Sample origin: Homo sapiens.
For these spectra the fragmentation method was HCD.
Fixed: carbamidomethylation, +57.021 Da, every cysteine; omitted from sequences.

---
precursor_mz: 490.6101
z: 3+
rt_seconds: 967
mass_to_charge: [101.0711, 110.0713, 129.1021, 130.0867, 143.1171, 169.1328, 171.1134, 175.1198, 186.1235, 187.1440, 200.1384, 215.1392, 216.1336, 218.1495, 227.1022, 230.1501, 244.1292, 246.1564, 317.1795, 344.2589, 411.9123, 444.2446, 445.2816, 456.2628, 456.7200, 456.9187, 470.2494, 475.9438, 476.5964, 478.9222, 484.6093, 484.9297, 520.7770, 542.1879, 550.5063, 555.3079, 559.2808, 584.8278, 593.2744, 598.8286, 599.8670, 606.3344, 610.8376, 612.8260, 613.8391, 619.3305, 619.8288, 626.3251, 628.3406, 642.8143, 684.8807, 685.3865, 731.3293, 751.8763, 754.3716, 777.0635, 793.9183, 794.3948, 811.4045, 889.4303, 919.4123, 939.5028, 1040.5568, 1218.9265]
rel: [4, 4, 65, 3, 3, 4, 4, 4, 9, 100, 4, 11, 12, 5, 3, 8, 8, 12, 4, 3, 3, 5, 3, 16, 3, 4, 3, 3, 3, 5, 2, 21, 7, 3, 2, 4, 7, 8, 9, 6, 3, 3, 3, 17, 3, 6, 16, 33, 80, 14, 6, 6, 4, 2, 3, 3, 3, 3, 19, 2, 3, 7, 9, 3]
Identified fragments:
- a2, 187.1440
- y11++, 628.3406
- y5, 626.3251
- parent-NH3+++, 484.9297
- y7, 811.4045
- y11-NH3++, 619.8288
- internal SK, 216.1336
- b2, 215.1392
- y9, 1040.5568
- internal KG, 186.1235
- y10++, 584.8278
- internal KT, 230.1501
- y2, 244.1292
- y8, 939.5028
- y9++, 520.7770
- y12++ 13C, 685.3865
- y11-H2O++, 619.3305
- y12++, 684.8807
- imm Q, 101.0711
- internal SKT, 317.1795
- b11++, 613.8391
- y2-NH3, 227.1022
- y8++, 470.2494
- y6, 754.3716
- parent-H2O+++, 484.6093
Peptide: TISKTKGQPREPQ (0.90)
Chemical formula: C62H108N20O21
Precursor mass error: +5.9 ppm
Backbone bonds with an ion: 9 of 12
Neutral mass: 1468.808 Da